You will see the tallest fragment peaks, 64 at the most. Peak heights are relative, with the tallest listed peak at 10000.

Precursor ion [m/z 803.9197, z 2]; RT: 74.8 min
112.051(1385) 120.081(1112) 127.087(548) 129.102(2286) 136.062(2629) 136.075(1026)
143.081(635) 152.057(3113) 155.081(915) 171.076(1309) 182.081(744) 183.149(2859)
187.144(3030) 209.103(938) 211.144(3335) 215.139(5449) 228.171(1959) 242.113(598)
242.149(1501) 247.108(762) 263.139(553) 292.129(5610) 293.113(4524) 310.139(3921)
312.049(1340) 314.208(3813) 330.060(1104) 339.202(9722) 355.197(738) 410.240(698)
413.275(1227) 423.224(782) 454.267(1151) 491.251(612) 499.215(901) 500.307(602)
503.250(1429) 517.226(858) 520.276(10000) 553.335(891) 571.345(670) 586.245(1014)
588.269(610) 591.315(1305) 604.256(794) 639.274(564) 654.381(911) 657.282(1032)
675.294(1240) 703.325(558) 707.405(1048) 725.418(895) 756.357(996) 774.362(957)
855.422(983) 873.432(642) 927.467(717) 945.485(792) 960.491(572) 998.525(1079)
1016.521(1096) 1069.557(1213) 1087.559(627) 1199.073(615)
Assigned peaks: {"y1+ +Y": 182.081, "y2+ +Q": 310.139, "y3+ +L": 423.224, "y4+ +P": 520.276, "y5+ +A": 591.315, "b2+ +TI": 215.139, "b3+ +V": 314.208, "b4+ +V": 413.275, "b5+ +S": 500.307, "b6+ +A": 571.345, "b10+": 945.485, "b11+ +A": 1016.521, "b12+ +A": 1087.559, "y2-H2O+": 292.129, "y2-NH3+": 293.113, "y4-NH3+": 503.250, "b6-H2O+": 553.335, "b7-H2O+": 654.381, "b8-H2O+": 725.418, "b12-H2O+": 1069.557, "a2+": 187.144, "AA internal": 143.081, "PL-CO internal": 183.149, "PL internal": 211.144, "LQ internal": 242.149, "PLQ internal": 339.202, "APLQ internal": 410.240, "imm(Y)": 136.075}
Matches:
* TIVVSATASDAAPLQY, confident
Elemental formula: C71H115N17O25
Calculated mass: 1605.8250 Da
Precursor error: -0.1 ppm
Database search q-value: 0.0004
Protein match: ATP synthase F(1) complex subunit alpha, mitochondrial (ATP5F1A, P25705)
Species: Homo sapiens

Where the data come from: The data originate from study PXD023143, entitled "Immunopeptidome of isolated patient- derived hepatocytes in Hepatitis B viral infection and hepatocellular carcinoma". The material is from Homo sapiens. Sample details: extract: HLA-I bound peptides (immunoprecipitation). The peptides under study were measured in the absence of a protease digestion step. Mass spectrometer: Orbitrap Fusion Lumos. Fragmentation method: HCD.